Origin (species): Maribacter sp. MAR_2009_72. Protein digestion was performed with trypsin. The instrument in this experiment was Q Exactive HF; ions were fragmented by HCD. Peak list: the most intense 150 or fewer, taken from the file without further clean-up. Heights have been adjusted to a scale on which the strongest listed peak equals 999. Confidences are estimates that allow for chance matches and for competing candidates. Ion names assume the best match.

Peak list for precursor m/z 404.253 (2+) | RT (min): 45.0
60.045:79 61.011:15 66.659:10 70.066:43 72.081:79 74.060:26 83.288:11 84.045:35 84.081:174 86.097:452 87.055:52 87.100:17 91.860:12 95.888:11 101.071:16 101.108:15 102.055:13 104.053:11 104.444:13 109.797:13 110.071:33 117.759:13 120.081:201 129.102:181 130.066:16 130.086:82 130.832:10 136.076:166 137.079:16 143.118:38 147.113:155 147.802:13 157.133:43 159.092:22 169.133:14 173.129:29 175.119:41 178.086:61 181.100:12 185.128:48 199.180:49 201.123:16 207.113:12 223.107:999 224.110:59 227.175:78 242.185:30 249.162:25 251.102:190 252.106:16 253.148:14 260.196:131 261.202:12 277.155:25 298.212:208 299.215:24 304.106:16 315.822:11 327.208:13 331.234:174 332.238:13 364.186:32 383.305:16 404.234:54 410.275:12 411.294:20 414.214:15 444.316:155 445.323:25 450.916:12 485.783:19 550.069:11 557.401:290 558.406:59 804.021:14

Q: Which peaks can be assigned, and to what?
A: 147.11 = y1, 260.20 = y2, 331.23 = y3, 444.32 = y4, 557.40 = y5, 251.10 = b2, 364.19 = b3, 129.10 = y1-H2O, 130.09 = y1-NH3, 242.19 = y2-H2O, 60.05 = a1, 223.11 = a2, 157.13 = int(IA-CO), 185.13 = int(IA), 199.18 = int(LI-CO), 227.18 = int(LI), 277.16 = int(YL), 298.21 = int(LIA), 411.29 = int(LIAL), 84.08 = immonium K-NH3, 86.10 = immonium L/I, 101.11 = immonium K, 136.08 = immonium Y, 87.10 = immonium L/I iso1, 137.08 = immonium Y iso1, 224.11 = a2 iso1, 252.11 = b2 iso1, 261.20 = y2 iso1, 299.22 = int(LIA) iso1, 332.24 = y3 iso1, 445.32 = y4 iso1, 558.41 = y5 iso1

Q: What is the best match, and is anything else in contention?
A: SYLIALK
Assignment confidence: 99%

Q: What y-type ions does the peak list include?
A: y1, y2, y3, y4 and y5.

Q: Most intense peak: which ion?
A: It is a2 at m/z 223.107: the first 2 residues (SY), charge 1+, minus CO.

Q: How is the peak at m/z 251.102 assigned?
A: That peak, m/z 251.102, is b2: the first 2 residues (SY), charge 1+.